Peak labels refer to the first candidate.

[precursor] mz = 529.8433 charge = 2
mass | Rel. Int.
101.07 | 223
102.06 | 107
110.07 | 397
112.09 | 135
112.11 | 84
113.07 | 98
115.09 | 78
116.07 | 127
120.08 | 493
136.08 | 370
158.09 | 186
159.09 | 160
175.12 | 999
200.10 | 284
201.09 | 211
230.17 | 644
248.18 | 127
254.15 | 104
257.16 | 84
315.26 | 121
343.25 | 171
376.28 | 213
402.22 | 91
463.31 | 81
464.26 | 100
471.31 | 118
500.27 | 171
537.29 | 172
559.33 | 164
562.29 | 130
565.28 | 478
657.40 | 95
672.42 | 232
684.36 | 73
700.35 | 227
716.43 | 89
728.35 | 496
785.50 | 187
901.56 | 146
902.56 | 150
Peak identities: 175.12 -> y1; 716.43 -> y6; 343.25 -> b1; 559.33 -> b3; 672.42 -> b4; 785.50 -> b5; 158.09 -> y1-NH3; 257.16 -> y2-NH3; 315.26 -> a1; 102.06 -> E immonium; 112.09 -> R-NH3 immonium; 230.17 -> intact tag
Peptide candidates:
1) [TMT6plex]-LSEIIVR (confidence 0.98)
Elemental formula: C45[13C]4H88N11[15N]O13
Monoisotopic mass: 1057.6698 Da
Error: +2.1 ppm
Matched intensity: 36%
Bond coverage: 5 of 6
Protein: NCK associated protein 1 like (NCKAP1L, A0A669EQ98)
Protein positions: 711-717
Species: Oreochromis niloticus
Measured neutral mass: 1057.672 Da
Residues the ladder does not order: S2-E3

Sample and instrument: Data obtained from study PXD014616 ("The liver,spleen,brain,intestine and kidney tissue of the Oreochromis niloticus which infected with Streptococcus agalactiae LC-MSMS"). Species sampled: Oreochromis niloticus niloticus. Conditions of this sample: fraction: 5. Protein digestion was performed with trypsin. Precursors were fragmented using HCD; instrument: Q Exactive.